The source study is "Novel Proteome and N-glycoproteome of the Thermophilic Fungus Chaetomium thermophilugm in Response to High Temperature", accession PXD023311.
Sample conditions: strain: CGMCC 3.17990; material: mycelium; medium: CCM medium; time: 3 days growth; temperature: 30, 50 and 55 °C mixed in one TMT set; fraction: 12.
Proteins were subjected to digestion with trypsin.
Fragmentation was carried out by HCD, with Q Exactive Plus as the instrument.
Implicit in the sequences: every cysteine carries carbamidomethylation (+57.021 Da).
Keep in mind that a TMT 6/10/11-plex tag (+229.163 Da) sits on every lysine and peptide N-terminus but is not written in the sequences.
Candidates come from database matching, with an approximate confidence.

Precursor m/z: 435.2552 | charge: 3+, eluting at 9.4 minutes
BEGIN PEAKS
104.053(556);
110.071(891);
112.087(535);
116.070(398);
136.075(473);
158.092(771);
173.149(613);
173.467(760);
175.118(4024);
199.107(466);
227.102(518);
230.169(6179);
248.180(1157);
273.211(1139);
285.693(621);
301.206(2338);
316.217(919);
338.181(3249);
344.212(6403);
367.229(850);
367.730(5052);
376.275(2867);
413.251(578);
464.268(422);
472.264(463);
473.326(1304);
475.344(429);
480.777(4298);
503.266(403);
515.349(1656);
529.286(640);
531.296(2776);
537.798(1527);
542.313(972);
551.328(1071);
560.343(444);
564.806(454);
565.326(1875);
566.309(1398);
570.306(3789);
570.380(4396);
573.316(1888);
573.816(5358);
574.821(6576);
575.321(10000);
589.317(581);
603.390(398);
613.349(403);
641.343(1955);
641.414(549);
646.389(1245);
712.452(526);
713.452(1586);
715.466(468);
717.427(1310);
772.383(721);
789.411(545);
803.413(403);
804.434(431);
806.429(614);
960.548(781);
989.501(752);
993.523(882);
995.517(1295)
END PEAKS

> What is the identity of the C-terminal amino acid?
R, that is, arginine.

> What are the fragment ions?
104.053,M immonium
112.087,R-NH3 immonium
158.092,y1-NH3
175.118,y1
230.169,tag ion
316.217,a1
344.212,b1
367.730,y4^2
472.264,y6-NH3^2
480.777,y6^2
515.349,y2-NH3
542.313,a3
560.343,int. AMK
565.326,b6^2
570.306,b3
613.349,a4
641.343,b4
646.389,y3-NH3
717.427,y4-NH3
772.383,b5
960.548,y6

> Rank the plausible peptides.
NPEAMKR, 0.95

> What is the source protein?
S-methyl-5'-thioadenosine phosphorylase (CTHT_0044080, G0S904, Chaetomium thermophilum), residues 291 to 297.

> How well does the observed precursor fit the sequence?
Theory gives m/z 435.2567; the error is then -3.5 ppm.